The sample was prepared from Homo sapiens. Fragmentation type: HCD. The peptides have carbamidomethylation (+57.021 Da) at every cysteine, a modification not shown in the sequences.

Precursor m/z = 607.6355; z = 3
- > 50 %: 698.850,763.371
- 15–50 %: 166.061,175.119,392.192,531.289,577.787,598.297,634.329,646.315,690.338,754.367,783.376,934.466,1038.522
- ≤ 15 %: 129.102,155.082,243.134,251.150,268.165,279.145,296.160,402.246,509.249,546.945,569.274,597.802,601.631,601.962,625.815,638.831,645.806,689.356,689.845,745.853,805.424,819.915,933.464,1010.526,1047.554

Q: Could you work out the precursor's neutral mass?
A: 1819.885 Da, i.e. (m/z − 1.00728) × 3.

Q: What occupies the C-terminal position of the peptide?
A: Arginine (R)

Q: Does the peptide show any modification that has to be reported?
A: Modified: yes (cyclisation to pyroglutamate on the N-terminus).

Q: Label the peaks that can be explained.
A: [(175.119, "y1"), (402.246, "y3"), (531.289, "y4"), (646.315, "y5"), (783.376, "y6"), (392.192, "y6^2+"), (577.787, "y9^2+"), (634.329, "y10^2+"), (698.850, "y11^2+"), (763.371, "y12^2+"), (509.249, "y12^3+"), (819.915, "y13^2+"), (546.945, "y13^3+"), (296.160, "b3"), (1038.522, "b9"), (645.806, "b11^2+"), (569.274, "y9-NH3^2+"), (625.815, "y10-NH3^2+"), (689.845, "y11-H2O^2+"), (690.338, "y11-NH3^2+"), (754.367, "y12-H2O^2+"), (805.424, "b7-H2O"), (155.082, "a2"), (268.165, "a3"), (1010.526, "a9"), (601.631, "prec-H2O^3+"), (601.962, "prec-NH3^3+"), (243.134, "int. LE")]

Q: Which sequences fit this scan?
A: (pyro)-QALEELRSQHDEQVR
Match confidence: 0.99